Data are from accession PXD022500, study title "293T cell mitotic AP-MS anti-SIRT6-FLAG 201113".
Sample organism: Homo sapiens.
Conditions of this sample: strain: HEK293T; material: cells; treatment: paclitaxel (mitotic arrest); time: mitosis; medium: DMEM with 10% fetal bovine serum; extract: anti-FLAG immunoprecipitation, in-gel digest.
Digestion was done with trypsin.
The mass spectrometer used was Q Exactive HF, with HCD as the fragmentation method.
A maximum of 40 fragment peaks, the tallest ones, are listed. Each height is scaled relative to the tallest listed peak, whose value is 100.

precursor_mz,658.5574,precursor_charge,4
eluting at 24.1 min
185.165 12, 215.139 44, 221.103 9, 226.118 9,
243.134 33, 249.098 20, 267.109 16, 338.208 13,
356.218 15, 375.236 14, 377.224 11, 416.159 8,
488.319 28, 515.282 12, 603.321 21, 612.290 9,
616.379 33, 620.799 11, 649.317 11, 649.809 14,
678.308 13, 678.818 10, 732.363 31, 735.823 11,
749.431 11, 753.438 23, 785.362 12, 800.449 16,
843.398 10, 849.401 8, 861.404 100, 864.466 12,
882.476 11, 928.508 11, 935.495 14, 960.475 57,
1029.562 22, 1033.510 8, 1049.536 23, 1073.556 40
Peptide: ADKDYHFK(+58.01)VDNDENEHQLSLR [20%] or ADK(+58.01)DYHFKVDNDENEHQLSLR [15%] or something unlisted [65%]
The fragments leave the site open.
Observed mass: 2630.200 Da
Peaks accounted for, assuming the first:
- 375.236: y3
- 377.224: y6^2+
- 488.319: y4
- 612.290: y10-17^2+
- 616.379: y5
- 620.799: y10^2+
- 753.438: y6
- 864.466: y7-18
- 882.476: y7